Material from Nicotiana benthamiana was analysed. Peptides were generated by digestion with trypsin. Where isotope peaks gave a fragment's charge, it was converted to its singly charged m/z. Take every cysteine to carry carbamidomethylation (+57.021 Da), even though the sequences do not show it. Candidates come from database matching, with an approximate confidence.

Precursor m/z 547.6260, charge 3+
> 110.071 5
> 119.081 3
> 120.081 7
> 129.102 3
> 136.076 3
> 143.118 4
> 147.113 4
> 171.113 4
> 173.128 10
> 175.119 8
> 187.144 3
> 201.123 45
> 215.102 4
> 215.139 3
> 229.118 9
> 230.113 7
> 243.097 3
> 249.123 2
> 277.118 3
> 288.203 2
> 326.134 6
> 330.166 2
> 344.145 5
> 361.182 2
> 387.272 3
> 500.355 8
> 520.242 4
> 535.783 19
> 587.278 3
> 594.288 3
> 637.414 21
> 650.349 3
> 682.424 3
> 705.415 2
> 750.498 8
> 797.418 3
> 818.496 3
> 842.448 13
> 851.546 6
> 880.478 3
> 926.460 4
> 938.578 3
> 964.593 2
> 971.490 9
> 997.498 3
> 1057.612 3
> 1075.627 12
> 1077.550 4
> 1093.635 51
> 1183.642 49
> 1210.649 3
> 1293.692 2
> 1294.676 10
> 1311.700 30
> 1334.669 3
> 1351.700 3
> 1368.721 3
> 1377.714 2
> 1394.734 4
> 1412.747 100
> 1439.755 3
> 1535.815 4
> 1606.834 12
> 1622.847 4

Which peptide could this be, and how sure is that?
1) DITQLVEVRPEGER (99%)

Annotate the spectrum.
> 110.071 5 ?
> 119.081 3 ?
> 120.081 7 ?
> 129.102 3 ?
> 136.076 3 ?
> 143.118 4 ?
> 147.113 4 ?
> 171.113 4 ?
> 173.128 10 ?
> 175.119 8 y1+
> 187.144 3 internal IT-CO
> 201.123 45 a2+
> 215.102 4 ?
> 215.139 3 internal IT
> 229.118 9 b2+
> 230.113 7 internal TQ
> 243.097 3 ?
> 249.123 2 ?
> 277.118 3 ?
> 288.203 2 ?
> 326.134 6 ?
> 330.166 2 b3+
> 344.145 5 ?
> 361.182 2 y3+
> 387.272 3 ?
> 500.355 8 ?
> 520.242 4 ?
> 535.783 19 y9++
> 587.278 3 y5+
> 594.288 3 ?
> 637.414 21 ?
> 650.349 3 ?
> 682.424 3 ?
> 705.415 2 ?
> 750.498 8 ?
> 797.418 3 ?
> 818.496 3 ?
> 842.448 13 y7+
> 851.546 6 ?
> 880.478 3 b8-H2O+
> 926.460 4 ?
> 938.578 3 ?
> 964.593 2 ?
> 971.490 9 y8+
> 997.498 3 ?
> 1057.612 3 ?
> 1075.627 12 ?
> 1077.550 4 ?
> 1093.635 51 ?
> 1183.642 49 y10+
> 1210.649 3 ?
> 1293.692 2 y11-H2O+
> 1294.676 10 y11-NH3+
> 1311.700 30 y11+
> 1334.669 3 ?
> 1351.700 3 ?
> 1368.721 3 ?
> 1377.714 2 ?
> 1394.734 4 y12-H2O+
> 1412.747 100 y12+
> 1439.755 3 ?
> 1535.815 4 ?
> 1606.834 12 ?
> 1622.847 4 ?

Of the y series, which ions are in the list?
y1, y3, y5, y7, y8, y9, y10, y11 and y12.

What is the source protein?
RNA helicase (LOC104238888, A0A1U7XYS9, Nicotiana sylvestris), residues 716 to 729 (not unique: other genes encoding it, 1).

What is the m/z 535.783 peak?
The ion observed at m/z 535.783 is y9++. It represents the last 9 residues (VEVRPEGER), charge 2+.

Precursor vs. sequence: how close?
By calculation the m/z is 547.6249, which means an error of +2.0 ppm.